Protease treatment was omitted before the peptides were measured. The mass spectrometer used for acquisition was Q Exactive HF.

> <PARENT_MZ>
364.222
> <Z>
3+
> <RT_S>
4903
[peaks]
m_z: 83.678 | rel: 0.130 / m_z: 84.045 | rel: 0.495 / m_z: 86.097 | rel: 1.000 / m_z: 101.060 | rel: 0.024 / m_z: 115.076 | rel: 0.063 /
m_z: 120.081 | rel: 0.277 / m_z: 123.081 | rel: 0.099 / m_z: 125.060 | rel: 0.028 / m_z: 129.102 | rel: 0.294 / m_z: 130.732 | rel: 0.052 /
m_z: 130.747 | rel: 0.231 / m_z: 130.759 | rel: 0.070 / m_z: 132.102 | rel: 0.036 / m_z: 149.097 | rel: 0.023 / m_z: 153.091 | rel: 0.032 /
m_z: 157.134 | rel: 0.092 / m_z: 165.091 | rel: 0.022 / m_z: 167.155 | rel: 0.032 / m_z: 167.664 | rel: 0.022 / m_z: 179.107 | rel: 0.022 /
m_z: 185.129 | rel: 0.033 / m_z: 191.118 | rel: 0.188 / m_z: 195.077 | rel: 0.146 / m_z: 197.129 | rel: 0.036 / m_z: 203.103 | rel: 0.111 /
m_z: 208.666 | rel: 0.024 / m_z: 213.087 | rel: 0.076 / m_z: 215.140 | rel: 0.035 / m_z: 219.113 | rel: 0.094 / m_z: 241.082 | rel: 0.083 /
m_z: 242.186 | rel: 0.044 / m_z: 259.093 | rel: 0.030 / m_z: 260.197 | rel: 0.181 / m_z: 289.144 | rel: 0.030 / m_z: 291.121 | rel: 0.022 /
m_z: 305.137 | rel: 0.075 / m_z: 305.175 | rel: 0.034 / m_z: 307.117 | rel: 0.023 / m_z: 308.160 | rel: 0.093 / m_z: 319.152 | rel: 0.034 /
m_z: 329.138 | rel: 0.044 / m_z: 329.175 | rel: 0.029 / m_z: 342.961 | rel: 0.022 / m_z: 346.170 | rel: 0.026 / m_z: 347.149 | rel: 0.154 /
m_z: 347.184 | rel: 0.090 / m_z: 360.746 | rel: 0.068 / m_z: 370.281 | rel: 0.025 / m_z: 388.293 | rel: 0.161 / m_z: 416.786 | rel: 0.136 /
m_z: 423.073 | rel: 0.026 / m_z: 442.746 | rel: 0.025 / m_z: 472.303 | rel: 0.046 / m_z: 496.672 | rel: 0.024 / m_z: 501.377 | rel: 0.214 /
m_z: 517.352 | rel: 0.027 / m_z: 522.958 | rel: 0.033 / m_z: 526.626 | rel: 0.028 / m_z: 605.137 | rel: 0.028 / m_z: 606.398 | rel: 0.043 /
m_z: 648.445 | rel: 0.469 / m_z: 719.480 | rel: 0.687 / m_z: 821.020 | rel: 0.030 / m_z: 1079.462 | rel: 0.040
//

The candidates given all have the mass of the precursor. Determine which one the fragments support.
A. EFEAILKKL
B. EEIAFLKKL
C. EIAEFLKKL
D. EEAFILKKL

B, i.e. EEIAFLKKL.

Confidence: 0.99
Interpreted peaks:
84.045: immonium E-H2O
86.097: immonium L/I
120.081: immonium F
132.102: y(1)
157.134: IA-CO internal
185.129: IA internal
191.118: AF-CO internal
219.113: AF internal
241.082: b(2)-H2O
242.186: y(2)-H2O
259.093: b(2)
260.197: y(2)
370.281: y(3)-H2O
388.293: y(3)
416.786: y(7)²⁺
472.303: y(8)-H2O²⁺
501.377: y(4)
517.352: FLKK internal
648.445: y(5)
719.480: y(6)